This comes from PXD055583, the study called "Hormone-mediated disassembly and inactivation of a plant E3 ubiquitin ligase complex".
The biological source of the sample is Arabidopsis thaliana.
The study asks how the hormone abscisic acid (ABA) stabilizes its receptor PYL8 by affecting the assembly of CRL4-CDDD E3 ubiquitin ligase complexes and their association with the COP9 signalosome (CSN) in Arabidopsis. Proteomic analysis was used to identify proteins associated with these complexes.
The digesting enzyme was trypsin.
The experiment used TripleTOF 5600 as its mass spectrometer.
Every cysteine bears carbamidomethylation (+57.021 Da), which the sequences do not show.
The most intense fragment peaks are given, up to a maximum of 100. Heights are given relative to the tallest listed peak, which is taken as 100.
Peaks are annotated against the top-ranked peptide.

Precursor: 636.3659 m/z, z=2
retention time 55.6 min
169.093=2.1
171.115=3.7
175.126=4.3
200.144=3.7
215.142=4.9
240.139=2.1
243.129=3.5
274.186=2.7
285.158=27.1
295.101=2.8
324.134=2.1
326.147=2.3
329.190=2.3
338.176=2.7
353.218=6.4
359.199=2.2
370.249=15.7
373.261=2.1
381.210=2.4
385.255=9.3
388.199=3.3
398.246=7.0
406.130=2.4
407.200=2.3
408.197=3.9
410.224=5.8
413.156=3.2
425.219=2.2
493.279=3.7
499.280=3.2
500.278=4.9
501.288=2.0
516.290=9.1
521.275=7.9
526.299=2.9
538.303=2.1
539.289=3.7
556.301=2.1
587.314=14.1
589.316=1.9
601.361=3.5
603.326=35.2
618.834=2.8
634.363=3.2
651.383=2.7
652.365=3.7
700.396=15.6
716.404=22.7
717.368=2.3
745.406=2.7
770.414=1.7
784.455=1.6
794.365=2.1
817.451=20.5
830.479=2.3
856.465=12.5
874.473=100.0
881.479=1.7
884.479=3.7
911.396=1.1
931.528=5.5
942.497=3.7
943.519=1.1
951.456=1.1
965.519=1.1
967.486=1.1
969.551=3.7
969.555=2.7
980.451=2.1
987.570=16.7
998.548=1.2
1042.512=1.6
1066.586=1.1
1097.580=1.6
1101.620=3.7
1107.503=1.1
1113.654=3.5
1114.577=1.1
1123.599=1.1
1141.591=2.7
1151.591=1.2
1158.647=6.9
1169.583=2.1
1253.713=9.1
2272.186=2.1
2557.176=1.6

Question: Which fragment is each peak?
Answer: 274.186 is y(2)+, 516.290 is y(4)+, 603.326 is y(5)+, 716.404 is y(6)+, 817.451 is y(7)+, 874.473 is y(8)+, 987.570 is y(9)+, 1101.620 is y(10)+, 171.115 is b(2)+, 285.158 is b(3)+, 398.246 is b(4)+, 556.301 is b(6)+, 884.479 is b(9)+, 1097.580 is b(11)+, 856.465 is y(8)-H2O+, 969.551 is y(9)-H2O+, 1141.591 is y(11)-NH3+, 381.210 is b(4)-NH3+, 538.303 is b(6)-H2O+, 539.289 is b(6)-NH3+, 651.383 is b(7)-H2O+, 652.365 is b(7)-NH3+

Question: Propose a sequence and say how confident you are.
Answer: LGNLGTISQNVR
Confidence: near certain

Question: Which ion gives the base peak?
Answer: That's y(8)+ at m/z 874.473, in other words the last 8 residues (GTISQNVR), charge 1+.

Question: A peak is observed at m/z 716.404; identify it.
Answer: The peak at m/z 716.404 is the ion y(6)+, which here means the last 6 residues (ISQNVR), charge 1+.

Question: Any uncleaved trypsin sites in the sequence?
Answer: Missed sites: 0.

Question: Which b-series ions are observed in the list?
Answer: b2, b3, b4, b6, b9 and b11.